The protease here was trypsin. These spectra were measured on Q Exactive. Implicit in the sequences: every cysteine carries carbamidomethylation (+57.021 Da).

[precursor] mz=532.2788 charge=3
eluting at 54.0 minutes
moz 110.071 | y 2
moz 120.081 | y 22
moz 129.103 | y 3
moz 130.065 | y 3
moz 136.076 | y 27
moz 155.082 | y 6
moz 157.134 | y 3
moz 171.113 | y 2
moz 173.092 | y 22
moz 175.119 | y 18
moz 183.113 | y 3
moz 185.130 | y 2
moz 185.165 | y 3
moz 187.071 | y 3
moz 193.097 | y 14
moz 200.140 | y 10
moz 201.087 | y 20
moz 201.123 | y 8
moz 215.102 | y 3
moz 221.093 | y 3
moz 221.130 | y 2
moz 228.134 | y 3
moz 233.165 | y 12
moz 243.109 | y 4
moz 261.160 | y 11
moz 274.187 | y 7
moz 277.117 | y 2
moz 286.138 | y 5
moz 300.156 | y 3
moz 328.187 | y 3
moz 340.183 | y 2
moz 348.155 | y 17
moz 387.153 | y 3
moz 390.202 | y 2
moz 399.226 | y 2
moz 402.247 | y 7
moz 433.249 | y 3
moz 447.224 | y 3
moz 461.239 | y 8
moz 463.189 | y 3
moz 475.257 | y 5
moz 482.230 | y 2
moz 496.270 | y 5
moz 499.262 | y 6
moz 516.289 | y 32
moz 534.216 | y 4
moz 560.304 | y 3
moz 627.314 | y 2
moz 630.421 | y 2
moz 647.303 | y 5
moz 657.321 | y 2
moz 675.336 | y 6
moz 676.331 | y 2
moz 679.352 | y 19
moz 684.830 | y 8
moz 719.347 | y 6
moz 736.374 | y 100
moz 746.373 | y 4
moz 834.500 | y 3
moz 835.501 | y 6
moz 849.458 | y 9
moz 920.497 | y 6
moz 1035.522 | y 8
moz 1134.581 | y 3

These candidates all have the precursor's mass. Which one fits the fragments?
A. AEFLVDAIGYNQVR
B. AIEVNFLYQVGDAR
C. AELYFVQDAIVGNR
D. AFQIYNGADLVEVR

Option A, AEFLVDAIGYNQVR. Per candidate, the matched b and y ions number 17 for A, 3 for B, 2 for C and 2 for D.

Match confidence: confident
Annotated peaks:
* 175.119 = y1
* 274.187 = y2
* 402.247 = y3
* 516.289 = y4
* 679.352 = y5
* 340.183 = y5++
* 736.374 = y6
* 849.458 = y7
* 920.497 = y8
* 1035.522 = y9
* 1134.581 = y10
* 201.087 = b2
* 348.155 = b3
* 461.239 = b4
* 560.304 = b5
* 675.336 = b6
* 746.373 = b7
* 499.262 = y4-NH3
* 719.347 = y6-NH3
* 657.321 = b6-H2O
* 173.092 = a2
* 157.134 = int. AI-CO
* 171.113 = int. IG
* 185.130 = int. AI
* 187.071 = int. DA
* 193.097 = int. GY-CO
* 200.140 = int. QV-CO
* 215.102 = int. VD
* 221.093 = int. GY
* 228.134 = int. QV
* 233.165 = int. FL-CO
* 243.109 = int. NQ
* 261.160 = int. FL
* 277.117 = int. EF
* 286.138 = int. VDA
* 300.156 = int. DAI
* 328.187 = int. LVD
* 390.202 = int. EFL
* 399.226 = int. LVDA
* 475.257 = int. FLVD
* 120.081 = imm(F)
* 136.076 = imm(Y)